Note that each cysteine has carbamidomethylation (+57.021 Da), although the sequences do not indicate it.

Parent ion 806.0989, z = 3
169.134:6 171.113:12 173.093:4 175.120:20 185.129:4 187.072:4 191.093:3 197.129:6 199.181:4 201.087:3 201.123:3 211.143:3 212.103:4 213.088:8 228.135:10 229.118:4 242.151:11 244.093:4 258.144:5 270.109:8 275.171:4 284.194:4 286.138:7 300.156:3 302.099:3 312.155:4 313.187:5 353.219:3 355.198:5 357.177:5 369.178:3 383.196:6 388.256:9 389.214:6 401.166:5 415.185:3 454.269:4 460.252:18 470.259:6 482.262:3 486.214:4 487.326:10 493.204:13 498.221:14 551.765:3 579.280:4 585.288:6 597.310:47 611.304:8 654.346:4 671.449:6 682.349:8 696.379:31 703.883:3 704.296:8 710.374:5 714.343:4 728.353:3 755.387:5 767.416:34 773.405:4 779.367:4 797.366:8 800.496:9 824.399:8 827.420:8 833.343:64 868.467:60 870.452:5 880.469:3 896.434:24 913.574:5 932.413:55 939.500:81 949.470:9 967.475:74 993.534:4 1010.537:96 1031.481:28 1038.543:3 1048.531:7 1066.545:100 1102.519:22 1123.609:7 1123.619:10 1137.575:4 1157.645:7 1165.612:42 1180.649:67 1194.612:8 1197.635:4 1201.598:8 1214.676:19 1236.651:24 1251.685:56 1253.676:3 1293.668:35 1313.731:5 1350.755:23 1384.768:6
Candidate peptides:
#1 VPDGLDLADAVVAGLAATAVHAVDR (95%)
Modified residues: none | Elemental formula: C105H174N30O35 | Monoisotopic mass: 2415.2758 Da | Share of listed intensity explained: 71% | Bonds covered: 20 of 24 | Protein: Sorbitol dehydrogenase (gutB1, A0ABY3ZH23) | Protein positions: 131-155 | Organism: Streptomyces rimosus | Precursor neutral mass: 2415.275 Da
Fragment assignments:
169.134  a2
171.113  int. GL
173.093  int. AT
175.120  y1
185.129  int. LA
187.072  int. AD
197.129  b2
201.123  int. LD-CO
213.088  int. PD
228.135  int. VAG
229.118  int. LD
242.151  int. AGL
270.109  int. PDG
286.138  int. DGL
300.156  int. DLA
312.155  b3
313.187  int. AGLA
357.177  int. ADAV
369.178  b4
383.196  int. PDGL
389.214  y3
401.166  int. DGLD
415.185  int. DLAD
454.269  a5
460.252  y4
470.259  y9^2
482.262  b5
498.221  int. PDGLD
579.280  b6-H2O
597.310  y5
611.304  int. PDGLDL
696.379  y6
710.374  b7
767.416  y7
868.467  y8
896.434  b9
939.500  y9
949.470  b10-H2O
967.475  b10
1010.537  y10
1038.543  a11
1048.531  b11-H2O
1066.545  b11
1123.619  y11
1165.612  b12
1180.649  y12
1236.651  b13
1251.685  y13
1293.668  b14
1350.755  y14

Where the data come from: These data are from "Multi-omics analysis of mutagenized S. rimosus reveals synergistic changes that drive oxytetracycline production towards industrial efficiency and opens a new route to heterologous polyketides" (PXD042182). organism=Streptomyces rimosus subsp. rimosus. Multi-omics comparison of wild-type Streptomyces rimosus with a classical-mutagenesis oxytetracycline hyperproducer, and a derivative in which the oxytetracycline cluster was deleted, grown in mannitol minimal medium. Label-free proteomes were taken during the oxytetracycline production phase (24 h) in biological triplicates. The runs here are MaxQuant peak-list partitions that each contain spectra from all samples. Sample details: material: cells. The peptides come from proteins digested with trypsin. The data come from Q Exactive HF. Charge deconvolution was applied to those fragments whose charge was readable.